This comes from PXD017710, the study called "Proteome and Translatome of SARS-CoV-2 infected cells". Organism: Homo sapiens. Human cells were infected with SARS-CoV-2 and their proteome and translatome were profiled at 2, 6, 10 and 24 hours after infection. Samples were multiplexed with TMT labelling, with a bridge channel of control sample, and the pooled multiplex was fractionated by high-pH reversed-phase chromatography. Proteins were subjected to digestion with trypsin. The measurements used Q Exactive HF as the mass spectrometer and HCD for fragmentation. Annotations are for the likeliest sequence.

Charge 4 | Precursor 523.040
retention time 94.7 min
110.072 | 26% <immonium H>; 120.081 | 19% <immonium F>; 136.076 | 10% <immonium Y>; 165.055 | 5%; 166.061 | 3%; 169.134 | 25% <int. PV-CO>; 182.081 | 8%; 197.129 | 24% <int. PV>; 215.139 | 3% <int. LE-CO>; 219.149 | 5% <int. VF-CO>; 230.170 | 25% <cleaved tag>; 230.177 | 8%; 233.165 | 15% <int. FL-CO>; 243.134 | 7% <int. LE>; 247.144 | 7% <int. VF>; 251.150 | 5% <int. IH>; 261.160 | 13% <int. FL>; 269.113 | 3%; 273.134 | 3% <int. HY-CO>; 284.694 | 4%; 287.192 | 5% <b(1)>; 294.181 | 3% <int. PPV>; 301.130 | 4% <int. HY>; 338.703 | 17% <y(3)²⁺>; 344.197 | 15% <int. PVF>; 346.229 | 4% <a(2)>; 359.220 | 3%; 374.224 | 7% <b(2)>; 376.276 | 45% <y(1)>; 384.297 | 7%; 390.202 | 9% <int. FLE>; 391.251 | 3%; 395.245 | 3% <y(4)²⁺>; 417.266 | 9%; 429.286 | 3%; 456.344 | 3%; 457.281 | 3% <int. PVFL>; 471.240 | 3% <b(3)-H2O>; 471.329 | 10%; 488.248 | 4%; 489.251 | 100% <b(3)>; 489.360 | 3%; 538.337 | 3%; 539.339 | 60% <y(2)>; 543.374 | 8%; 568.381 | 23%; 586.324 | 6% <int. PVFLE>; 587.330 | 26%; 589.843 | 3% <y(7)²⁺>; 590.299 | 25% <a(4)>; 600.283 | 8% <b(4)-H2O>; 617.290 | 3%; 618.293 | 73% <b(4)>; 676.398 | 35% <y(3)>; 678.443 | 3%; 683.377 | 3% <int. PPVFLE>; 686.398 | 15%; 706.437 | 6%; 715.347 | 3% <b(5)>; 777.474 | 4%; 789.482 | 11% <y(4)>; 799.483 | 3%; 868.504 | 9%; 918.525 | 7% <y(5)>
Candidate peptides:
#1 [+229.1629]-GSDEPPVFLEIHYK[+229.1629] (99%)
PTMs: a TMT 6/10/11-plex tag on the N-terminus and a TMT 6/10/11-plex tag on K14 | Molecular formula: C92[13C]8H151N19[15N]2O27 | Bond coverage: 11 of 13 | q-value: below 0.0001 | Species: Homo sapiens | Measured neutral mass: 2088.131 Da